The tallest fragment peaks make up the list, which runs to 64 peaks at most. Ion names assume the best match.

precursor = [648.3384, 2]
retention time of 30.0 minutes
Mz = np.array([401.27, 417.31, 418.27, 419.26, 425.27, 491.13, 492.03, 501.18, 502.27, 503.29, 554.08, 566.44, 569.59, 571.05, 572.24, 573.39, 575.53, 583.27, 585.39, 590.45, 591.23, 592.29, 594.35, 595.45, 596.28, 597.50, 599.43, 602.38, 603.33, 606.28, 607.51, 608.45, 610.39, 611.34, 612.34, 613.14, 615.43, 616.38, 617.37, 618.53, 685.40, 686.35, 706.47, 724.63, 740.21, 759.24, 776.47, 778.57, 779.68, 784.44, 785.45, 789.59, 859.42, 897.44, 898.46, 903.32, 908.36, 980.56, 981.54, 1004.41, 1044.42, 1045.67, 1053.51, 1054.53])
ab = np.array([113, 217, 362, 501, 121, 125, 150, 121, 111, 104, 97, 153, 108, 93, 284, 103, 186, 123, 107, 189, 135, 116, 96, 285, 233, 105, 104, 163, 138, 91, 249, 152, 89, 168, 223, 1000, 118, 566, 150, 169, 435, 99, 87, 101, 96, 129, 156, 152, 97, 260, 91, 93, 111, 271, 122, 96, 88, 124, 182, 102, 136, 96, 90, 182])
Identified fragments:
* 572.24 = y4
* 685.40 = y5
* 784.44 = y6
* 897.44 = y7
* 611.34 = b5
* 981.54 = b8
* 594.35 = b5-NH3
* 573.39 = y4 isotope
* 686.35 = y5 isotope
* 785.45 = y6 isotope
* 898.46 = y7 isotope
Rank 1: DK(+8)M(ox)LVIEQC(cam)K(+8) (0.99)
Elemental formula: C41[13C]12H94N10[15N]4O18S2
Theoretical neutral mass: 1294.6596 Da
Error: +2.0 ppm
Matched intensity: 19%
Cleavages seen: 5 of 9
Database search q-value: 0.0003
Protein: T-complex protein 1 subunit epsilon (CCT5, P48643)

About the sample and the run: The sample under study is from Homo sapiens. Conditions of this sample: strain: RPE-1; material: cell lysate; extract: GFP nanotrap immunoprecipitation; silac channels: GFP (light), GFP-SNX3 (medium), GFP-SNX12 (heavy). Enzyme used for proteolysis: trypsin. MS/MS on LTQ Orbitrap Velos, fragmentation by CID. The fragment scans are low resolution (about ±0.5 m/z).